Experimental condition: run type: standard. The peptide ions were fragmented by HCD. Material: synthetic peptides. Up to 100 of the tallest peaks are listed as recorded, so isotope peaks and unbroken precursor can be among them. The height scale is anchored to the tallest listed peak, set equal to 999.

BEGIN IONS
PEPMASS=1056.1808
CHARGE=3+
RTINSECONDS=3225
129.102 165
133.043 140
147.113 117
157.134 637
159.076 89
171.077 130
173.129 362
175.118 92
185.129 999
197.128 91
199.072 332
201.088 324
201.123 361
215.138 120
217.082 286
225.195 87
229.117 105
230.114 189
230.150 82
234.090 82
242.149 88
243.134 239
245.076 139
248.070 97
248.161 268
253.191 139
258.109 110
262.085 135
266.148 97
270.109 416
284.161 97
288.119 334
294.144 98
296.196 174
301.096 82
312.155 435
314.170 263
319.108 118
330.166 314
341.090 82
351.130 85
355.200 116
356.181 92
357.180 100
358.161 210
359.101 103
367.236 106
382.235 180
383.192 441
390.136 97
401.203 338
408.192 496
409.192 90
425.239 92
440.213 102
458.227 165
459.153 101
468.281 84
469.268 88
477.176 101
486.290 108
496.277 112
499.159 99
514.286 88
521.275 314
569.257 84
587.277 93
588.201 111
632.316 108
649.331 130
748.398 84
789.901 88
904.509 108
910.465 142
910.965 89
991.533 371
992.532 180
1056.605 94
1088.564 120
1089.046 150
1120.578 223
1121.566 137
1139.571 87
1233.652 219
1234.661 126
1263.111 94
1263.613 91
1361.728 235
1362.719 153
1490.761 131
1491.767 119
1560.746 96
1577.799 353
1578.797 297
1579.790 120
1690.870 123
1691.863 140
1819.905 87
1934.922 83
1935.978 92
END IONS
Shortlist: {"LAESLESC[Carbamidomethyl]TGALDELSEQLESRVQLC[Carbamidomethyl]TK": "99%"}
Elemental formula: C130H220N36O51S2 | Calculated monoisotopic mass: 3165.5170 Da | Precursor mass error: +1.1 ppm | Bonds covered: 21 of 27
Matched peaks: y1-H2O (129.10), Imm-C(cam) (133.04), y1 (147.11), a2 (157.13), internal-TG (159.08), internal-SL-CO (173.13), b2 (185.13), internal-ES-H2O (199.07), internal-AE (201.09), internal-SL (201.12), internal-LE-CO (215.14), internal-ES (217.08), internal-LD (229.12), internal-TGA (230.11), y2-H2O (230.15), internal-C[Carbamidomethyl]T-CO (234.09), internal-QL (242.15), internal-LE (243.13), internal-DE (245.08), internal-SC[Carbamidomethyl] (248.07), y2 (248.16), internal-EQ (258.11), internal-C[Carbamidomethyl]T (262.09), internal-AES-H2O (270.11), internal-AES (288.12), internal-C[Carbamidomethyl]TG-H2O (301.10), internal-ESL-H2O (312.16), b3 (314.17), internal-C[Carbamidomethyl]TG (319.11), internal-ESL (330.17), internal-LDE (358.16), b4-H2O (383.19), b4 (401.20), y3 (408.19), y3 isotope (409.19), internal-LSEQ (458.23), a5 (486.29), y8++ (496.28), b5 (514.29), y4 (521.28), y5-NH3 (632.32), y5 (649.33), y6 (748.40), y7 (904.51), y15++ (910.47), y15++ isotope (910.97), y8 (991.53), y8 isotope (992.53), y19++ (1088.56), y9 (1120.58), y10 (1233.65), y10 isotope (1234.66), y11 (1361.73), y12 (1490.76), y12 isotope (1491.77), y13-NH3 (1560.75), y13 (1577.80), y13 isotope (1578.80), y13 2nd isotope (1579.79), y14 (1690.87), y14 isotope (1691.86), y15 (1819.91), y16 (1934.92)